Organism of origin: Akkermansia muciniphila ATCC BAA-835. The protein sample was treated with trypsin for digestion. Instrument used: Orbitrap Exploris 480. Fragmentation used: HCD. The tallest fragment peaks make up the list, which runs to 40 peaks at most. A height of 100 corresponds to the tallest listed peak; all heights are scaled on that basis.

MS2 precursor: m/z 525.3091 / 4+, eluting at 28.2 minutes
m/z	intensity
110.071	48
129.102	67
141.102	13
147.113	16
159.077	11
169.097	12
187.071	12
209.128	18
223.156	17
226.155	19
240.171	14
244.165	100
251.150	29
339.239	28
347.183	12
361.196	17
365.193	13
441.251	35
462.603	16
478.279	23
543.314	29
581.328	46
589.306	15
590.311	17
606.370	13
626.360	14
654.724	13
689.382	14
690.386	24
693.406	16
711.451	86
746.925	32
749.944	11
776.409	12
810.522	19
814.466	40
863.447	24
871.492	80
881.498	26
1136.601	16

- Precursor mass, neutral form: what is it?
  First m/z − 1.00728, then × 4: 2097.207 Da.

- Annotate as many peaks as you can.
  {"immonium H": 110.071, "y(1)-H2O+": 129.102, "y(1)+": 147.113, "a(2)+": 223.156, "y(2)-H2O+": 226.155, "y(2)+": 244.165, "b(2)+": 251.150, "y(3)-H2O+": 339.239, "b(3)-H2O+": 347.183, "b(3)+": 365.193, "b(12)+++": 462.603, "b(4)+": 478.279, "b(14)+++": 543.314, "b(15)+++": 581.328, "b(5)+": 606.370, "y(11)++": 626.360, "y(12)++": 690.386, "b(12)++": 693.406, "y(13)++": 746.925, "b(13)++": 749.944, "b(14)++": 814.466, "b(15)++": 871.492}

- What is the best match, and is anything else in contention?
  HLNLKLQLRPGDLENIPK
Est. probability: 0.99

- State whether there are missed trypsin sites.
  Cleavage was missed after K5, for a total of 1.

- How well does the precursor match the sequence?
  By calculation the m/z is 525.3087, which means an error of +0.7 ppm.

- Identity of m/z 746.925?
  The peak at m/z 746.925 comes from y(13)++, that is, the last 13 residues (LQLRPGDLENIPK), charge 2+.

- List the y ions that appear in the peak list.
  y1, y2, y11, y12 and y13.